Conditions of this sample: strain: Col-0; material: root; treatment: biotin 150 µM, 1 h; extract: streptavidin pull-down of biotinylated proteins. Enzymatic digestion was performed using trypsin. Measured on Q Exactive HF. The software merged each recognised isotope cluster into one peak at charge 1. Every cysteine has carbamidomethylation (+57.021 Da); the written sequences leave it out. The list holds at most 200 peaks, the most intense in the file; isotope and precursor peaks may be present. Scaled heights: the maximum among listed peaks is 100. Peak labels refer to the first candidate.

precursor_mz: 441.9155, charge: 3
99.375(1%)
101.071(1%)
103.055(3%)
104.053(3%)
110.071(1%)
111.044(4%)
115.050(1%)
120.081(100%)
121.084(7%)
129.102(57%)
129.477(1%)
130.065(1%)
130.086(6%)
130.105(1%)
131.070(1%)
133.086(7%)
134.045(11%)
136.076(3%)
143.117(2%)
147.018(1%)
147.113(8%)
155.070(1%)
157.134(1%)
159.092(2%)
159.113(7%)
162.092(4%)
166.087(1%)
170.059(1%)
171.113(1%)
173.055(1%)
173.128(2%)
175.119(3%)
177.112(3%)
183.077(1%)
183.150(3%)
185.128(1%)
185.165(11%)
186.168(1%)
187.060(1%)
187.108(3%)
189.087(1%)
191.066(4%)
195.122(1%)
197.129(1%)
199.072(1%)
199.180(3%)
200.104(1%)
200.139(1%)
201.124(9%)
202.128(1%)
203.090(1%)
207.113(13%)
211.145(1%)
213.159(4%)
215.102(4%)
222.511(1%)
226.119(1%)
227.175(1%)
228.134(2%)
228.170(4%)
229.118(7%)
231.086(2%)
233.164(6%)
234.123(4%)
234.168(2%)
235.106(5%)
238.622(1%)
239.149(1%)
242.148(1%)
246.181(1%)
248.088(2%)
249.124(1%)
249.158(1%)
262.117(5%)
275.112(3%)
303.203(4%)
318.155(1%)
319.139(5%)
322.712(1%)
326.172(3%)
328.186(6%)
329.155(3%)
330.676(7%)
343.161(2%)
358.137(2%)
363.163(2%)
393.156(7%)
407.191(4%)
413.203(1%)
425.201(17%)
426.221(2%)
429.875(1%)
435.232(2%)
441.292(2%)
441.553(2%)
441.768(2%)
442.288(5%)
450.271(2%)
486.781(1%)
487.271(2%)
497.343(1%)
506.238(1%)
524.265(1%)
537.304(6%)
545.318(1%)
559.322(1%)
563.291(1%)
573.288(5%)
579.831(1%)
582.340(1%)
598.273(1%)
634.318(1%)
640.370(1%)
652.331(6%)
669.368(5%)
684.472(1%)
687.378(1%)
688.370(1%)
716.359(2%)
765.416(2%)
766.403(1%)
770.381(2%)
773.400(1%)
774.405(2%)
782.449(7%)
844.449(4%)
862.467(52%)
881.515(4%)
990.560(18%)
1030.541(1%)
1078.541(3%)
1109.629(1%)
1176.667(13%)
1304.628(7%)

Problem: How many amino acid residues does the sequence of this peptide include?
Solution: 12 residues in total.

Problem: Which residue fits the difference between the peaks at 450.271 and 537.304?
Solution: Observed difference: 87.033. Matching residue: serine (S). Residue mass: 87.032.

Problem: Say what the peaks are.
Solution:
ion	m/z
y1 +K	147.113
y2 +V	246.181
y3 +G	303.203
y4 +F	450.271
y5 +S	537.304
y6 +D	652.331
y7 +L	765.416
y8 +P	862.467
y9 +K	990.560
y10 2+ +V	545.318
y11 +S	1176.667
b2 +FS	235.106
b5 +VKP	559.322
y1-H2O	129.102
y1-NH3	130.086
y2-H2O	228.170
y6-H2O	634.318
y6-NH3 2+	318.155
y8-H2O	844.449
y9-H2O 2+	486.781
y9-NH3 2+	487.271
y11-H2O 2+	579.831
a2	207.113
SV-CO internal	159.113
PL-CO internal	183.150
SV internal	187.108
LD-CO internal	201.124
PL internal	211.145
LD internal	229.118
PLD internal	326.172
PLDS internal	413.203
Imm-F	120.081
Imm-F 13C	121.084
LD-CO internal 13C	202.128

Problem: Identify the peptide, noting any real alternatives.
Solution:
1) FSVKPLDSFGVK 99%

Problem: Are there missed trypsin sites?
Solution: There are none.